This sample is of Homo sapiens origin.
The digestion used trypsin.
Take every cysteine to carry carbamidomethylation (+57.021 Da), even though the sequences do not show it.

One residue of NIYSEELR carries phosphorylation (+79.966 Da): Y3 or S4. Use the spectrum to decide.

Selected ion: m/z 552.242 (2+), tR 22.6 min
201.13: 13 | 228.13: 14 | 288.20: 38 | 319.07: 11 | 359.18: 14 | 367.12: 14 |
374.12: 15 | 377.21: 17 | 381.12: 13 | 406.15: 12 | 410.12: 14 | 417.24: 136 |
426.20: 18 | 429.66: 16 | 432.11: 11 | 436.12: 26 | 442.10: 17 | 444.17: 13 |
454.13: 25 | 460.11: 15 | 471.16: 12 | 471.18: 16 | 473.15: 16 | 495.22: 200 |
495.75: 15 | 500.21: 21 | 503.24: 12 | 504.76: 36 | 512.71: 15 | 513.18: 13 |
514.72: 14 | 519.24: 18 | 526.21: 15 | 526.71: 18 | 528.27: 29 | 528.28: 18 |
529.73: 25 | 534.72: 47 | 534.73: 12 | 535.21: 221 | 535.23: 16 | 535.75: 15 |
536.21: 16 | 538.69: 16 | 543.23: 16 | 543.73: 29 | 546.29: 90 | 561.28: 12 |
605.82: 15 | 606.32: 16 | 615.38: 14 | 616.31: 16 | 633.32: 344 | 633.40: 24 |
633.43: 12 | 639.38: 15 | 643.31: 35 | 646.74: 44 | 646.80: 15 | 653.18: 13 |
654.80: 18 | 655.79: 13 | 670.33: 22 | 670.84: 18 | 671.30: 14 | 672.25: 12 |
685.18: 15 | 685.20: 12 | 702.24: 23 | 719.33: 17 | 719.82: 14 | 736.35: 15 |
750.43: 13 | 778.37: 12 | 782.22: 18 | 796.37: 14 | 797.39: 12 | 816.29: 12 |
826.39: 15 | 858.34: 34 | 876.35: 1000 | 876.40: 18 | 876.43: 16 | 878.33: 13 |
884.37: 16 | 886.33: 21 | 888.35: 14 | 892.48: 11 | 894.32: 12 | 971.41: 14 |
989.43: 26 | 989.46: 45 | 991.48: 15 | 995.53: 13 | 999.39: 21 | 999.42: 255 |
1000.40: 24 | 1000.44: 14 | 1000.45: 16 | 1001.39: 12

The position is Y3, as in NIY[Phospho]SEELR. ion(s): b3+ at 471.16 and y5+ at 633.32 | fits: Y3 | does not fit: S4.

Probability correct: 99%
Ions assigned: 288.20 [y2+]; 417.24 [y3+]; 454.13 [b3-NH3+]; 471.16 [b3+]; 495.22 [y7++]; 528.28 [y4-H2O+]; 543.23 [precursor-H2O++]; 543.73 [precursor-NH3++]; 546.29 [y4+]; 633.32 [y5+]; 816.29 [b6+]; 858.34 [y6-H2O+]; 876.35 [y6+]; 971.41 [y7-H2O+]; 989.43 [y7+]